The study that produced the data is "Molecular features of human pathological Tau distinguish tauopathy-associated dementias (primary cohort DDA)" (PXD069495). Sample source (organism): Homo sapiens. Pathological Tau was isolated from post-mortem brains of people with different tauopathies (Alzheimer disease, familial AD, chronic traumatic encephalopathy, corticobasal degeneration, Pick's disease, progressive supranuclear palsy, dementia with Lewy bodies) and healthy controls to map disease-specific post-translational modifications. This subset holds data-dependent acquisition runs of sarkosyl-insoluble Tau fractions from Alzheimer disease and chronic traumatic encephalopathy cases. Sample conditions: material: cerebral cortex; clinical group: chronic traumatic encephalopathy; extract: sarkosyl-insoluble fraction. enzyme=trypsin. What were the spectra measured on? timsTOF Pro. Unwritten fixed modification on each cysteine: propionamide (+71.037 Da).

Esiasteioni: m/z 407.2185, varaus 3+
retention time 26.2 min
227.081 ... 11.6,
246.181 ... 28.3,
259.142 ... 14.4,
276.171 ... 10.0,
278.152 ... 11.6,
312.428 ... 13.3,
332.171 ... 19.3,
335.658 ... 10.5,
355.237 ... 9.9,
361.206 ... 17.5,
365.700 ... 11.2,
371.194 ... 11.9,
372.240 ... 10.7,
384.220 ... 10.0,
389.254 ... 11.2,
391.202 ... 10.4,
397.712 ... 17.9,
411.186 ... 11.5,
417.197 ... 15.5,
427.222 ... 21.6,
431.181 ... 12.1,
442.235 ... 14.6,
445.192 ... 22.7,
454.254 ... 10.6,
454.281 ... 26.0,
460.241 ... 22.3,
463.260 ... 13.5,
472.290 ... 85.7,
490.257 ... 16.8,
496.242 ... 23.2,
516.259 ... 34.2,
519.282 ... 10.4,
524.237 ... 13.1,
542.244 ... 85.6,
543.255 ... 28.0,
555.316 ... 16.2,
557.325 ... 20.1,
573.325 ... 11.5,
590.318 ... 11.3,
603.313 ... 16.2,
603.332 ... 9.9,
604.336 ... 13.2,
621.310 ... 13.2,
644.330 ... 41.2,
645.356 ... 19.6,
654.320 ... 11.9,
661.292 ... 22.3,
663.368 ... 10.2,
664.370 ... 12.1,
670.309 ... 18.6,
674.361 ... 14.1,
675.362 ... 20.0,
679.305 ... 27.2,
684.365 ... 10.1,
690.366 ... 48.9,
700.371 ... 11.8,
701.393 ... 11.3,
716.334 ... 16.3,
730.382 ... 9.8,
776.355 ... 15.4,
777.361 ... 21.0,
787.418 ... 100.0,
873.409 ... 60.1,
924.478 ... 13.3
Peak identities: y2 (246.181), b3-H2O (278.152), internal-PPH (332.171), y3 (361.206), b7^2 (365.700), internal-SIED (445.192), y4 (490.257), internal-PPHPS (516.259), internal-PSIED (542.244), y5 (603.332), y6 (690.366), b7 (730.382), y7 (787.418), y8 (924.478)
Candidates, best first:
- TPPHPSIEDVK | 99%
Molecular formula: C54H86N14O18 | Monoisotopic mass: 1218.6245 Da | Explained intensity: 32% | Cleavages seen: 7 of 10 | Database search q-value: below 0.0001 | Source protein: DmX-like protein 2 (DMXL2, Q8TDJ6) | Position in protein: 2242-2252 | Protein's organism: Homo sapiens | Observed mass: 1218.634 Da | Order not shown by the fragments: T1-P3, V10-K11